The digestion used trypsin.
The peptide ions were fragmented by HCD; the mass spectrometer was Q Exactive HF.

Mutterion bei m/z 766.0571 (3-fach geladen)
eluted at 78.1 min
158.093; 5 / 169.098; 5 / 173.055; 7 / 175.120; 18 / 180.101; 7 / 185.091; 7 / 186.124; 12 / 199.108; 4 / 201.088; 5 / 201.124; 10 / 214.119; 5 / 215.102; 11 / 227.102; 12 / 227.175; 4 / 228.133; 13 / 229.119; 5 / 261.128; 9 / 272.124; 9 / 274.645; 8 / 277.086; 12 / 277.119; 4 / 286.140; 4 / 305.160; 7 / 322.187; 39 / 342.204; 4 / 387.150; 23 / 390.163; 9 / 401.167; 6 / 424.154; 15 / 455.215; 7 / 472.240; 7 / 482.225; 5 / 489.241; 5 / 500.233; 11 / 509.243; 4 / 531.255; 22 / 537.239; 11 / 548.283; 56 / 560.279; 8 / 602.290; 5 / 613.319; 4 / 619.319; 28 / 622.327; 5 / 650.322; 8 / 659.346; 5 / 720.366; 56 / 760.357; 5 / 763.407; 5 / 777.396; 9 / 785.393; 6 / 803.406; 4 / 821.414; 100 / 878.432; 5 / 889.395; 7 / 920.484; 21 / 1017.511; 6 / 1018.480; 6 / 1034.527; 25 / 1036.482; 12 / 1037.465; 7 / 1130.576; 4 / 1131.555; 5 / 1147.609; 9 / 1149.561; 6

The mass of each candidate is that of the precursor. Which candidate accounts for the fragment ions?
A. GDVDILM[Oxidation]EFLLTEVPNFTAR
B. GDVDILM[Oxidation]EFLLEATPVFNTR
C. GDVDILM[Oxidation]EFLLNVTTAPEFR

Choose C, GDVDILM[Oxidation]EFLLNVTTAPEFR. b and y ions matched: 12 for A, 12 for B and 17 for C.

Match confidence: very strong, 99%
Fragment matches:
| m/z | ion |
|---|---|
| 821.414 | y7 |
| 720.366 | y6 |
| 548.283 | y4 |
| 322.187 | y2 |
| 619.319 | y5 |
| 1034.527 | y9 |
| 387.150 | b4 |
| 531.255 | y4-NH3 |
| 920.484 | y8 |
| 175.120 | y1 |
| 424.154 | int(M[Oxidation]EF) |
| 228.133 | int(LN) |
| 277.086 | int(M[Oxidation]E) |
| 227.102 | int(PE) |
| 186.124 | int(NV-CO) |
| 500.233 | b5 |
| 215.102 | int(DV) |
| 537.239 | int(LM[Oxidation]EF) |
| 201.124 | int(VT) |
| 1147.609 | y10 |
| 261.128 | int(LM[Oxidation]) |
| 272.124 | b3 |
| 274.645 | y4^2+ |
| 305.160 | y2-NH3 |
| 173.055 | b2 |
| 472.240 | a5 |
| 889.395 | b8 |
| 229.119 | int(DI) |
| 482.225 | b5-H2O |
| 158.093 | y1-NH3 |
| 214.119 | int(NV) |
| 602.290 | y5-NH3 |
| 169.098 | int(AP) |
| 489.241 | int(DILM[Oxidation]) |
| 760.357 | b7 |
| 803.406 | y7-H2O |
| 613.319 | b6 |
| 277.119 | int(EF) |
| 199.108 | int(PE-CO) |
| 1130.576 | y10-NH3 |
| 227.175 | int(IL) |
| 342.204 | int(DIL) |